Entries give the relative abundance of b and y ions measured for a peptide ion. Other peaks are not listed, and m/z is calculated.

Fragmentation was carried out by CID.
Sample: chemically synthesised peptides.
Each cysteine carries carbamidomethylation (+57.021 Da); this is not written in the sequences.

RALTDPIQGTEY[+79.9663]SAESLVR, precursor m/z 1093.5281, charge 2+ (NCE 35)
442.277 30 b4
474.303 70 y4
527.288 20 b10(2+)
557.304 929 b5
603.346 30 y5
654.357 20 b6
756.840 20 b13(2+)
761.415 20 y7
767.441 50 b7
815.380 40 y14(2+)
856.880 20 b15(2+)
895.500 250 b8
923.417 20 y16(2+)
952.521 50 b9
1004.445 100 y8
1006.472 30 b18(2+)
1015.478 20 y18(2+)
1053.569 400 b10
1133.487 20 y9
1182.611 40 b11
1234.535 20 y10
1291.557 110 y11
1532.699 60 y13
1583.710 20 b14
1629.752 999 y14
1712.753 40 b15
1744.779 20 y15
1845.827 30 y16
1958.911 30 y17

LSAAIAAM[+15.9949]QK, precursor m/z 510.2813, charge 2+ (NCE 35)
147.113 10 y1
201.123 160 b2
272.160 230 b3
275.171 60 y2
339.186 20 y6(2+)
343.198 330 b4
374.705 20 y7(2+)
410.223 200 y8(2+)
422.207 390 y3
456.282 460 b5
493.244 619 y4
527.319 230 b6
564.281 999 y5
598.356 230 b7
677.365 450 y6
745.391 70 b8
748.402 230 y7
819.439 370 y8
873.450 110 b9

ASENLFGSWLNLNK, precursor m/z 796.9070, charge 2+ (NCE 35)
261.156 80 y2
374.240 90 y3
402.162 40 b4
466.253 10 y8(2+)
488.283 370 y4
515.246 240 b5
539.788 50 y9(2+)
596.330 20 y10(2+)
601.367 230 y5
653.351 30 y11(2+)
662.314 270 b6
717.872 130 y12(2+)
719.336 110 b7
761.388 100 y13(2+)
787.446 989 y6
806.368 20 b8
874.478 190 y7
931.500 999 y8
992.447 90 b9
1078.568 949 y9
1105.531 180 b10
1191.652 120 y10
1219.574 90 b11
1305.695 80 y11
1332.658 150 b12
1446.701 120 b13

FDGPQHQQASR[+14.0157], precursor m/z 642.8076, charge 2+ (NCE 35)
276.167 20 y2
347.204 20 y3
370.694 10 y6(2+)
417.177 10 b4
434.723 20 y7(2+)
475.262 70 y4
483.249 80 y8(2+)
511.760 999 y9(2+)
545.235 20 b5
548.744 30 b10(2+)
569.273 50 y10(2+)
603.321 130 y5
682.294 40 b6
740.380 110 y6
810.353 40 b7
868.438 20 y7
938.411 20 b8
1009.449 20 b9
1096.481 20 b10

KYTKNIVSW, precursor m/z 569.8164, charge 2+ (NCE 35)
205.097 180 y1
292.166 599 b2
391.198 40 y3
393.213 50 b3
424.237 50 y7(2+)
467.771 120 b8(2+)
504.282 20 y4
521.308 60 b4
618.325 40 y5
635.351 10 b5
746.420 40 y6
748.435 110 b6
847.504 999 b7
934.536 200 b8
1010.531 390 y8

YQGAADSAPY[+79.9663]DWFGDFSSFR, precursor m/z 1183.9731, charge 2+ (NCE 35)
409.219 30 y3
420.188 20 b4
491.225 20 b5
496.251 60 y4
606.252 70 b6
643.320 140 y5
693.284 30 b7
758.347 30 y6
764.321 160 b8
802.316 40 y12(2+)
815.368 210 y7
837.835 20 y13(2+)
861.374 10 b9
962.437 160 y8
1038.412 90 y18(2+)
1102.442 10 y19(2+)
1104.403 20 b10
1148.516 210 y9
1219.430 60 b11
1263.543 70 y10
1405.510 50 b12
1506.573 30 y11
1552.578 50 b13
1603.625 999 y12
1674.662 160 y13
1724.626 60 b15
1761.694 150 y14
1871.695 20 b16
1876.721 70 y15
1947.759 40 y16

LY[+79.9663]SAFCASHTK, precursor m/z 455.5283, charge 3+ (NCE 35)
147.113 50 y1
193.113 10 y3(2+)
236.629 80 y4(2+)
248.160 130 y2
272.148 70 y5(2+)
352.163 330 y6(2+)
357.121 170 b2
385.219 140 y3
425.697 180 y7(2+)
444.153 80 b3
461.216 40 y8(2+)
472.251 390 y4
504.732 240 y9(2+)
515.190 649 b4
543.289 999 y5
559.212 160 b9(2+)
609.736 120 b10(2+)
626.247 190 y10(2+)
662.259 330 b5
703.319 350 y6
822.289 80 b6
850.388 10 y7
893.326 10 b7
980.358 10 b8